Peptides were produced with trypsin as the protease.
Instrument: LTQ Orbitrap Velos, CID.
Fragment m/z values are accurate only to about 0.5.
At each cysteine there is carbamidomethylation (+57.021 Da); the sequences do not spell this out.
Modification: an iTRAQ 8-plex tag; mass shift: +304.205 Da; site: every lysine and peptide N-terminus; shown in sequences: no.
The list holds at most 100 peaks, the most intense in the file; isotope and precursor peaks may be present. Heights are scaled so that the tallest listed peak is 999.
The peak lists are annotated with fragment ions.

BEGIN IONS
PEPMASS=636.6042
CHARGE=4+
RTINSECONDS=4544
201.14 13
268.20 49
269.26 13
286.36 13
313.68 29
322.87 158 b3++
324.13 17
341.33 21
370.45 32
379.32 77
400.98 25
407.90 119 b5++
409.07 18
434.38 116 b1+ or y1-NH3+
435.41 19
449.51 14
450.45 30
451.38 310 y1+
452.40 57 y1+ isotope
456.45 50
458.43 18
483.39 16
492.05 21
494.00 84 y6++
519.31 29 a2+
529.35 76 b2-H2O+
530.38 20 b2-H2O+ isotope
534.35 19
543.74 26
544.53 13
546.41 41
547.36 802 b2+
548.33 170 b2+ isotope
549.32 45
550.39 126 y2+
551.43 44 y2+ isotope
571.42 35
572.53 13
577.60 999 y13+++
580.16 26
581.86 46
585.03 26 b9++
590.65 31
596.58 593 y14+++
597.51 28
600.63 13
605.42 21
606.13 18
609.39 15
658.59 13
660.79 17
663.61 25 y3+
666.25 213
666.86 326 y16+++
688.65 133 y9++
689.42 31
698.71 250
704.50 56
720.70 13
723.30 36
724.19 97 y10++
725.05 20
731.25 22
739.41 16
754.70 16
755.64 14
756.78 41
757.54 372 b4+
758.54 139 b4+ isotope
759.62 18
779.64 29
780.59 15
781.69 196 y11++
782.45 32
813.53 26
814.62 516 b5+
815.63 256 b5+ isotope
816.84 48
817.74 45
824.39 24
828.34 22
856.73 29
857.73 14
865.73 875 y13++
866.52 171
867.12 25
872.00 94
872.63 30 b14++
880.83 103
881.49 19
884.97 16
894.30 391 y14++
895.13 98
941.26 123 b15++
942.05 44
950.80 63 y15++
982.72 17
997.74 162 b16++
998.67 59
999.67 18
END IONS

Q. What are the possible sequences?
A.
1. ELPLGPADAM(ox)ELADHLVK - 99%

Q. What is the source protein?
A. Integrator complex subunit 1 (Ints1, F1M8D7, Rattus norvegicus), residues 693 to 710; number of other genes with the same peptide: 1.

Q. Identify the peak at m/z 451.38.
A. At m/z 451.38 the ion is y1+, which denotes the last residue (K), charge 1+.

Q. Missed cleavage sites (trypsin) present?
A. None.